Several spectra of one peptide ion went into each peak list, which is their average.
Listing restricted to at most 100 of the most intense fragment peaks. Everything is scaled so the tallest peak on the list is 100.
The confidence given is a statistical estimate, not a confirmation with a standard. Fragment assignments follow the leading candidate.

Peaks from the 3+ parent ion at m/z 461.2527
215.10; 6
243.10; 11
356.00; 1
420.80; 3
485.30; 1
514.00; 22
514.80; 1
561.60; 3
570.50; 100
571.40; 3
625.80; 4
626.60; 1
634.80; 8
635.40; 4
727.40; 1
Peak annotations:
mz,ion
727.40,y6
420.80,y7^2
514.00,y9^2
570.50,y10^2
634.80,y11^2
243.10,b2
625.80,y11-H2O^2
215.10,a2
Ranking:
#1 IELGEINTHLSR [high]
Mods: none
Source protein: L-2-aminoadipate reductase (lys1, P40976)
Protein positions: 752-763
Taxon: Schizosaccharomyces pombe

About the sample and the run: Species of origin: Schizosaccharomyces pombe. Fragmentation was carried out by CID. Expect fragment mass errors of up to 0.5 m/z.